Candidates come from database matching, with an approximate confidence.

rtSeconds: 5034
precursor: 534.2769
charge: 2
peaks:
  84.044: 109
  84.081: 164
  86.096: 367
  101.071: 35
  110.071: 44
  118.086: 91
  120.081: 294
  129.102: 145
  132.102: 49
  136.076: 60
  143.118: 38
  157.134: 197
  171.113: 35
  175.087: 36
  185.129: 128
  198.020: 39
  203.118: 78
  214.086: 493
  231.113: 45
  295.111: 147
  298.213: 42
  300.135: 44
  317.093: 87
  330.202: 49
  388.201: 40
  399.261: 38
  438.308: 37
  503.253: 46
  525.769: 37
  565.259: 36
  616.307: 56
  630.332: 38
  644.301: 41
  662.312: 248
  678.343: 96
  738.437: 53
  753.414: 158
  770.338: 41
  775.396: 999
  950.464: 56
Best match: ALLTFM[+15.9949]EQV
ID confidence: secure
Chemical formula: C48H78N10O15S
Monoisotopic mass: 1066.5369 Da
Error: +2.2 ppm
Intensity explained: 29%
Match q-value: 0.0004
Protein match: Adipocyte enhancer-binding protein 1 (AEBP1, Q8IUX7)
Position in protein: 896-904
Taxon: Homo sapiens
Order not fixed by the main ion series: A1-L2, F5-Q8
Peak identities:
Imm-E-H2O 84.044
Imm-L/I 86.096
Imm-Q 101.071
y1 118.086
Imm-F 120.081
a2 157.134
b2 185.129
b3 298.213
b4 399.261
y6 770.338
b8 950.464

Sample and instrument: The biological material was derived from Homo sapiens. Conditions of this sample: run type: fraction series; strain: SK-N-MC expressing HLA-A*02:01; material: cells; health: Ewing sarcoma; treatment: interferon gamma; dose: 100 IU/mL; time: 24 h; extract: HLA class I peptides (bb7.2 immunoprecipitation); fraction: 7. Data were acquired on peptides that had not been treated with a protease. Instrument = Orbitrap Fusion; fragmentation = HCD.